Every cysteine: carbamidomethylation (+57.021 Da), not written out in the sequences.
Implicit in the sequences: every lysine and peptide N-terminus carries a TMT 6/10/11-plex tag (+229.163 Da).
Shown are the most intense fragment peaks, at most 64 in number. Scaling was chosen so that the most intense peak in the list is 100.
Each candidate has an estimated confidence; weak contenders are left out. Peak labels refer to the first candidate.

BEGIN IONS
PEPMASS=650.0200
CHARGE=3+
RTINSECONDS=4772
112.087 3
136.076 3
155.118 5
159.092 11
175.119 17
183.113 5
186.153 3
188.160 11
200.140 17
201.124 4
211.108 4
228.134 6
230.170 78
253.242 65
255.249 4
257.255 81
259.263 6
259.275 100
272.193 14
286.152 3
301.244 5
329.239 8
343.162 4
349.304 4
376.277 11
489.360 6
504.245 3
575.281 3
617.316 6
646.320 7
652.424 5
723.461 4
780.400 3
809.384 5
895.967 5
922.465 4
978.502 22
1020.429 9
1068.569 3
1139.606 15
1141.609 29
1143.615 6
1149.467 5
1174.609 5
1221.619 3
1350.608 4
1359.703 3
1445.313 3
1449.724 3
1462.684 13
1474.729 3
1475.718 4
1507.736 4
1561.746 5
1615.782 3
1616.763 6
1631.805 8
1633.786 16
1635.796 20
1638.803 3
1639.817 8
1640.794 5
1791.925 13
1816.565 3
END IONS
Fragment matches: 230.170: tag ion, 175.119: y1, 159.092: immonium W, 1020.429: y7, 329.239: b1, 617.316: y4, 301.244: a1, 1149.467: y8, 286.152: y2-NH3, 112.087: immonium R-NH3
Suggested sequence: VIKECNEQWQR
Reliability: fairly confident, 90%
Mods: only the fixed ones | Formula: C79[13C]8H140N22[15N]2O24S | Monoisotopic mass: 1947.0402 Da | Precursor error: -1.0 ppm | Share of listed intensity explained: 20% | Species: Mytilus galloprovincialis | Measured neutral mass: 1947.038 Da

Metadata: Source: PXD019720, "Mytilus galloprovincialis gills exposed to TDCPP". Organism: Mytilus galloprovincialis. Conditions of this sample: run type: fraction series; material: gills; mixed conditions: control, solvent control (acetone) and TDCPP 10 µg/L at 7 and 28 days; extract: high pH reversed-phase peptide fraction; fraction: fraction 5. The proteins had been digested by trypsin. Mass spectrometer used: LTQ Orbitrap Elite.